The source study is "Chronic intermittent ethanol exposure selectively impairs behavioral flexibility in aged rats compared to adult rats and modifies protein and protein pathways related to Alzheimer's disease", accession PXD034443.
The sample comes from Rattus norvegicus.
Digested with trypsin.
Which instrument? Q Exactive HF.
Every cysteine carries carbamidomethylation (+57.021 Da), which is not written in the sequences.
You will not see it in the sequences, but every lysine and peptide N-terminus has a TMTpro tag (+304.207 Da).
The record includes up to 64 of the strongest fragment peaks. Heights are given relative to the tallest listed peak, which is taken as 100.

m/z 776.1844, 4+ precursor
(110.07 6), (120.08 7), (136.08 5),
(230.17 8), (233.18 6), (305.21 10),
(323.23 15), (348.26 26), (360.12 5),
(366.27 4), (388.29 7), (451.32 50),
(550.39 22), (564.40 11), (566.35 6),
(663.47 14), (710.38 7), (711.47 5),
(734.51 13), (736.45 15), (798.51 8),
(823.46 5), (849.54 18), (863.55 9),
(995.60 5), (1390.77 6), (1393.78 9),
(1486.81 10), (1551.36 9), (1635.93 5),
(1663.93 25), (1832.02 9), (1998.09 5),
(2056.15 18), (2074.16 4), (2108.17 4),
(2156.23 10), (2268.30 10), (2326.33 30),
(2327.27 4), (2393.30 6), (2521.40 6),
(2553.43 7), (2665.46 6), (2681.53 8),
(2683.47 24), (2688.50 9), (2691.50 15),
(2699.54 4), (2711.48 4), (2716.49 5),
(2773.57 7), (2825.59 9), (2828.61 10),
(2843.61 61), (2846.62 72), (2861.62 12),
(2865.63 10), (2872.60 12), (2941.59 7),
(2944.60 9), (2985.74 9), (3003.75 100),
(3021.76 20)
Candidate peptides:
- NYQLTSGYKPAPM(+15.99)DLSFIK (99%)
PTMs: oxidation on M13
Theoretical neutral mass: 3100.7089 Da
Backbone bonds with an ion: 9 of 18
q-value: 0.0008
Protein match: Ryanodine receptor 2 (Ryr2, B0LPN4)
Residues: 962-980
Protein's organism: Rattus norvegicus
Precursor neutral mass: 3100.708 Da
What each peak is: immonium F = 120.08; immonium Y = 136.08; tag ion = 305.21; y1+ = 451.32; y2+ = 564.40; b3+ = 710.38; y3+ = 711.47; y4+ = 798.51; b4+ = 823.46; precursor++ = 1551.36; a9+ = 1635.93; b9+ = 1663.93; b11+ = 1832.02; y13-NH3+ = 2074.16; b16-CH4SO+ = 2327.27; y18-H2O+ = 2665.46; y18+ = 2683.47